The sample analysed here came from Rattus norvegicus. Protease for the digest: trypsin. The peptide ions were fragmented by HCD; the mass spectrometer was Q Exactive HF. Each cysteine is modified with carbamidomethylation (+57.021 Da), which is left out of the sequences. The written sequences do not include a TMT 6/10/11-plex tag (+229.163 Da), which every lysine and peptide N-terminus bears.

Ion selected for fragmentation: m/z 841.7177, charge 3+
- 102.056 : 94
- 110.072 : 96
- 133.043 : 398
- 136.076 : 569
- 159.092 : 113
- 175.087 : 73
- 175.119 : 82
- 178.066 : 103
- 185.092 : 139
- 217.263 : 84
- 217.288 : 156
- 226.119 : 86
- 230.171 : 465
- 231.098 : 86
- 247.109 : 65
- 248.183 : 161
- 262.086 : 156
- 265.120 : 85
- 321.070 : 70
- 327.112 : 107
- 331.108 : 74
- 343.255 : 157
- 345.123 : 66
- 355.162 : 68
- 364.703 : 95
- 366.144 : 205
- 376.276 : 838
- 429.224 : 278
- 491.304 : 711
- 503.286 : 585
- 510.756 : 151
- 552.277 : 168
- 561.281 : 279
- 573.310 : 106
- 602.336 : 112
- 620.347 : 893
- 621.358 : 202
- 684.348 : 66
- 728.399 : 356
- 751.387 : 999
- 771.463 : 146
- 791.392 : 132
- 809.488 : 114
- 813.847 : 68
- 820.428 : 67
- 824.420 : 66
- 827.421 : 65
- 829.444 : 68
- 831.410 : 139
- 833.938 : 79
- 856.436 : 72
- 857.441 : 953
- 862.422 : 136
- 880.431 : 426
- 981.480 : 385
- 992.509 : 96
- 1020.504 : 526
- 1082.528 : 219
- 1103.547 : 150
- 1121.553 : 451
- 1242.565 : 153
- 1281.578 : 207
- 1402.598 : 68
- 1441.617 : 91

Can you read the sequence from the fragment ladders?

Taking the precursor at m/z 841.7177 with its charge of 3+, we get a neutral mass of 2522.131 Da.

With water plus a proton (19.018) as the starting point, the y ladder from the C-terminus reads:
y1 376.276: +357.258 = K(+229.16)
y2 491.304: +115.028 = D
y3 620.347: +129.043 = E
y4 751.387: +131.040 = M
y5 880.431: +129.044 = E
y6 981.480: +101.049 = T
y7 1082.528: +101.048 = T
y8 1242.565: +160.037 = C(+57.02)
y9 1402.598: +160.033 = C(+57.02)
From the end of the y ladder to the whole peptide (MH+): 1120.54 = unidentified residues

b ions in order from the N-terminus, measured from a proton (1.007):
b1 343.255: +342.248 = L/I with the terminal +229.16
b2 503.286: +160.031 = C(+57.02)
b4 728.399: +225.113 = a gap that could be P + Q
b5 857.441: +129.042 = E
b6 1020.504: +163.063 = Y
b7 1121.553: +101.049 = T
b8 1281.578: +160.025 = C(+57.02)
b9 1441.617: +160.039 = C(+57.02)

These steps get as far as LC[gap 225.113]EYTCCTTEMEDK, leaving the gaps open. L = Leu or Ile.

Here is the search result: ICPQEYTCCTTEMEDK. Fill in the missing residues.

The gap of 225.113 is PQ, calculated 225.111.
Total: 2522.120 Da calculated, 2522.131 Da from the precursor.

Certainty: 99%
Fragment matches: 102.06: E immonium | 133.04: C(cam) immonium | 136.08: Y immonium | 226.12: internal PQ | 230.17: whole tag | 231.10: internal TE | 247.11: internal YT-H2O | 262.09: internal TC | 265.12: internal YT | 321.07: internal CC | 343.26: b1 | 355.16: internal PQE | 376.28: y1 | 491.30: y2 | 503.29: b2 | 602.34: y3-H2O | 620.35: y3 | 728.40: b4 | 751.39: y4 | 829.44: a5 | 857.44: b5 | 862.42: y5-H2O | 880.43: y5 | 981.48: y6 | 992.51: a6 | 1020.50: b6 | 1082.53: y7 | 1103.55: b7-H2O | 1121.55: b7 | 1242.57: y8 | 1281.58: b8 | 1402.60: y9 | 1441.62: b9